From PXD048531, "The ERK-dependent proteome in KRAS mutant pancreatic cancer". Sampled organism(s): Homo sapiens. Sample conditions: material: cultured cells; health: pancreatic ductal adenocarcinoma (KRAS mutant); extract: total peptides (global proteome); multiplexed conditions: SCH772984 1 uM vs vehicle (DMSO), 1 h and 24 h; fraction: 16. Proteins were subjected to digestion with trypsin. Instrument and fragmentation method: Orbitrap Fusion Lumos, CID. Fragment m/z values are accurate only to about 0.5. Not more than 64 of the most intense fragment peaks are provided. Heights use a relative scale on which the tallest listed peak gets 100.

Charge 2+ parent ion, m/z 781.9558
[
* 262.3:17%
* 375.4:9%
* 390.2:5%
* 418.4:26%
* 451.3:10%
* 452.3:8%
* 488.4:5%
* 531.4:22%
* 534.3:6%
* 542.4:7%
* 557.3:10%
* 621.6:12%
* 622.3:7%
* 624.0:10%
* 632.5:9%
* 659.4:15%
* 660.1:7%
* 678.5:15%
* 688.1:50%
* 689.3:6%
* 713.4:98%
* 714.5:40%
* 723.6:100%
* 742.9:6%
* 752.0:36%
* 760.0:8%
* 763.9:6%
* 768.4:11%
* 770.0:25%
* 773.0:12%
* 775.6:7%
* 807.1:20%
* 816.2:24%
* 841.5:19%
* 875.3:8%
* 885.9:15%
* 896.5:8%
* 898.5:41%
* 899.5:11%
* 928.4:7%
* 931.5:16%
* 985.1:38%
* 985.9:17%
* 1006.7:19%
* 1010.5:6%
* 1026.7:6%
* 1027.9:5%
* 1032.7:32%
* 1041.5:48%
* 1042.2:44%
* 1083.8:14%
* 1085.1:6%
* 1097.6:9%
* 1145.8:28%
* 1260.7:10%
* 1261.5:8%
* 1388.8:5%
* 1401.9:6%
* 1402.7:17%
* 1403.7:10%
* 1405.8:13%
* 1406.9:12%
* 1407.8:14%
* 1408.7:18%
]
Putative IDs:
1) (tmtpro)-LLTGWMPTAIR (prob. 0.99)
Formula: C66[13C]7H120N16[15N]2O17S
Matched intensity: 20%
Protein: Nuclear pore complex protein Nup160 (NUP160, Q12769)
Species: Homo sapiens
Precursor neutral mass: 1561.897 Da
Explained peaks: 557.3 = y(5) | 688.1 = y(6) +M | 931.5 = y(8) +GW | 1032.7 = y(9) +T | 1145.8 = y(10) +L | 418.4 = b(1) +(tmtpro)-L | 531.4 = b(2) +L | 632.5 = b(3) +T | 1006.7 = b(6) +GWM | 1388.8 = b(10) | 390.2 = a(1) | 773.0 = parent-H2O 2+